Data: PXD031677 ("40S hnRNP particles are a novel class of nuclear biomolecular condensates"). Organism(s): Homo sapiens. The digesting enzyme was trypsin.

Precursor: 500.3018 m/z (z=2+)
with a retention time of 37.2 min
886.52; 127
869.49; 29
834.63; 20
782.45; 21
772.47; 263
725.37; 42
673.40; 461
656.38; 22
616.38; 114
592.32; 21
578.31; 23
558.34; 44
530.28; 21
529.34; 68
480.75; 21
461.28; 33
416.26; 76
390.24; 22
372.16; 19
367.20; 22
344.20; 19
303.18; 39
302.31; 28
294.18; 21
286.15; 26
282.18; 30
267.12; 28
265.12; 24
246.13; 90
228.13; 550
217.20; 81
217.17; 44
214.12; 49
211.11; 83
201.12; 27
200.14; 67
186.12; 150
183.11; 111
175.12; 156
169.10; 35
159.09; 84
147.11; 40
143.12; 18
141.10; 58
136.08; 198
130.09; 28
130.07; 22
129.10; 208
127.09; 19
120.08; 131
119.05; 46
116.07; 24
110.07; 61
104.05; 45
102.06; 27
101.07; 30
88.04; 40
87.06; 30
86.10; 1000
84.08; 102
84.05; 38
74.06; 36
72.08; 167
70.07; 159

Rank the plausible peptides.
INVGSLLQR, 0.99

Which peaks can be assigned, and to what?
| m/z | ion |
|---|---|
| 175.12 | y(1)+ |
| 303.18 | y(2)+ |
| 416.26 | y(3)+ |
| 529.34 | y(4)+ |
| 616.38 | y(5)+ |
| 673.40 | y(6)+ |
| 772.47 | y(7)+ |
| 886.52 | y(8)+ |
| 228.13 | b(2)+ |
| 286.15 | y(2)-NH3+ |
| 656.38 | y(6)-NH3+ |
| 869.49 | y(8)-NH3+ |
| 211.11 | b(2)-NH3+ |
| 367.20 | b(4)-NH3+ |
| 200.14 | a(2)+ |
| 183.11 | int(SL-H2O) |
| 186.12 | int(NV-CO) |
| 201.12 | int(SL) |
| 214.12 | int(NV) |
| 72.08 | immonium V |
| 84.05 | immonium Q-NH3 |
| 86.10 | immonium L/I |
| 87.06 | immonium N |
| 101.07 | immonium Q |